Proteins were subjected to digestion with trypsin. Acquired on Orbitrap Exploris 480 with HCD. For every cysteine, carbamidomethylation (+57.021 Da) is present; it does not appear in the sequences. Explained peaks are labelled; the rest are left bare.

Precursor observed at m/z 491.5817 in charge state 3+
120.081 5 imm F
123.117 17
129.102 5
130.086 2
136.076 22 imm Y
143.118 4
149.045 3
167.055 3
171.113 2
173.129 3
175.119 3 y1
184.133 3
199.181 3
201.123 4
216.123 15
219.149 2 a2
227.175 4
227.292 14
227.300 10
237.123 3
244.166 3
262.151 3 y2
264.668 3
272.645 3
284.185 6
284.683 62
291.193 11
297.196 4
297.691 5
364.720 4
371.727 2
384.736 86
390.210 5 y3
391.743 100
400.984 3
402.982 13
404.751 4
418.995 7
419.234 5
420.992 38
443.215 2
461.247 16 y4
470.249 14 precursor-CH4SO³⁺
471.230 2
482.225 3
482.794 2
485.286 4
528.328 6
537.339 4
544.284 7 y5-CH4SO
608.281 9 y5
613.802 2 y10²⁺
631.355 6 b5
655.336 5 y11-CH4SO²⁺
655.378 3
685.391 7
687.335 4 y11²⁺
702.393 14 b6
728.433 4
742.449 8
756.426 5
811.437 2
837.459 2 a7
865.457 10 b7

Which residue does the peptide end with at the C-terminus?
R, that is, arginine.

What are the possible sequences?
VFRIDAYM[Oxidation]AQSR 99%

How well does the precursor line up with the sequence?
With a calculated m/z of 491.5820, the error comes to -0.6 ppm.

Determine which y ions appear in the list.
y1, y2, y3, y4, y5, y10 and y11.

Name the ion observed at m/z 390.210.
m/z 390.210 represents y3, namely the last 3 residues (QSR), charge 1+.

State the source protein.
Band 3 anion transport protein (SLC4A1, P02730), residues 293 to 304.